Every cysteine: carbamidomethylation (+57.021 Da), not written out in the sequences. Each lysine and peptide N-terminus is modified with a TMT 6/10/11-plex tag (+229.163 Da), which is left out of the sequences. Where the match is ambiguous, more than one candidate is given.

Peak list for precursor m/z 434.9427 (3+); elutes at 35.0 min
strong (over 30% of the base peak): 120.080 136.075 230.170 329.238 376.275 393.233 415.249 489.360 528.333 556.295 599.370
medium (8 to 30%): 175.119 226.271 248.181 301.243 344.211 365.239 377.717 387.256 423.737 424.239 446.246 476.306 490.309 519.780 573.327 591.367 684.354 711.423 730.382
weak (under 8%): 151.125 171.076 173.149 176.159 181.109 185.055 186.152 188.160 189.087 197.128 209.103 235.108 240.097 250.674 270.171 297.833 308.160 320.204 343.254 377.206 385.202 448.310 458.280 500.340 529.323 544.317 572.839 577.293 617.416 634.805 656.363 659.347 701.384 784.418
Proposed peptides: {"NAIAITNK": "98%"}
Modifications: only the fixed ones
Mass error: -0.8 ppm
Precursor neutral mass: 1301.806 Da
Annotated peaks: {"230.170": "whole tag", "344.211": "b1", "376.275": "y1", "387.256": "a2", "415.249": "b2", "500.340": "a3", "528.333": "b3", "591.367": "y3", "599.370": "b4"}

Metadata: The sample was obtained from Homo sapiens. Recorded for this sample: strain: SaOS-2; material: osteosarcoma cells; tmt mix: MST4 overexpression and empty vector control, three replicates each. Protein digestion was performed with trypsin. Spectra were recorded on Orbitrap Fusion using HCD fragmentation.